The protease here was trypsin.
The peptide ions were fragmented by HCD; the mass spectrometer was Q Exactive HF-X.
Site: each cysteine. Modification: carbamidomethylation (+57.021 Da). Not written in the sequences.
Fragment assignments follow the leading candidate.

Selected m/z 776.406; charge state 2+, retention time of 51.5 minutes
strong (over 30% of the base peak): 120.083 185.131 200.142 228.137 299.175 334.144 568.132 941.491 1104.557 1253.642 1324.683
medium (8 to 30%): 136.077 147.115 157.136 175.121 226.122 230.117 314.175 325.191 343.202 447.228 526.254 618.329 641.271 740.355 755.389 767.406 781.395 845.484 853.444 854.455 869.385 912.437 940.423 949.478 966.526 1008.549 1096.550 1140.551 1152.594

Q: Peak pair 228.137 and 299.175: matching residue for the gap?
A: That is a gap of 71.038, so it matches alanine (A) (residue mass 71.037).

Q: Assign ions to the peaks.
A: immonium Y at 136.077, y1+ at 147.115, int LA-CO at 157.136, int LA at 185.131, a2+ at 200.142, b2+ at 228.137, int ATG at 230.117, b3+ at 299.175, int LATG at 343.202, y4+ at 526.254, y6+ at 740.355, prec-H2O++ at 767.406, y7+ at 853.444, y8+ at 966.526, b10-H2O+ at 1008.549, y10+ at 1152.594, y11+ at 1253.642, y12+ at 1324.683

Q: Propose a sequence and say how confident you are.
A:
#1 NLATGELLVDTYDK: 99%

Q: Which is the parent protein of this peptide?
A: FAD-dependent oxidoreductase (RAK27_10280, A0AAW9K4C9, Carnobacterium maltaromaticum), residues 93 to 106.